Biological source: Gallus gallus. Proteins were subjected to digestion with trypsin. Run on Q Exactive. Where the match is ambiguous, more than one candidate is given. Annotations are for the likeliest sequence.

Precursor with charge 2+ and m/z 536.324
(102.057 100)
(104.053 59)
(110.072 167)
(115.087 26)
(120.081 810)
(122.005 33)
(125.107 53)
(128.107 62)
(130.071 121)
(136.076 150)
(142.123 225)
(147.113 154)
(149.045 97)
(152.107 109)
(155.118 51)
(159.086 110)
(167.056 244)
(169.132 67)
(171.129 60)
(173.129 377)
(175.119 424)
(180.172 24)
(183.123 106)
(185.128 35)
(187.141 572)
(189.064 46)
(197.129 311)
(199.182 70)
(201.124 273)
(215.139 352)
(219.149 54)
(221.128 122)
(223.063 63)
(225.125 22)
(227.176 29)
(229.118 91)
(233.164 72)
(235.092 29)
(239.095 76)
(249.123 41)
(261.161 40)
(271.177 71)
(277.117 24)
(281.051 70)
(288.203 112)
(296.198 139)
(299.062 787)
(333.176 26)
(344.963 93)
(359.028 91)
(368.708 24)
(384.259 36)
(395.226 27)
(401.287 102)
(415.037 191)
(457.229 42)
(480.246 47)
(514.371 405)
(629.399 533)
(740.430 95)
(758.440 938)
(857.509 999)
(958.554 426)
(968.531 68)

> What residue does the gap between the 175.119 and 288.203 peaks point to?
It works out to 113.084, which fits leucine or isoleucine (L/I) (residue mass 113.084).

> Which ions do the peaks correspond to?
175.119 = y1 +R, 288.203 = y2 +L, 401.287 = y3 +I, 514.371 = y4 +I, 629.399 = y5 +D, 758.440 = y6 +E, 857.509 = y7 +V, 958.554 = y8 +T, 215.139 = b2 +LT, 271.177 = y2-NH3, 384.259 = y3-NH3, 740.430 = y6-H2O, 197.129 = b2-H2O, 296.198 = b3-H2O, 173.129 = int. TV-CO, 199.182 = int. II-CO, 201.124 = int. TV, 227.176 = int. II, 229.118 = int. VE, 457.229 = int. VEDI

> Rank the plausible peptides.
LTVEDIILR
Confidence in the match: 99%

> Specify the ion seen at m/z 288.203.
At m/z 288.203 the ion is y2, which denotes the last 2 residues (LR), charge 1+.

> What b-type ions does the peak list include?
b2.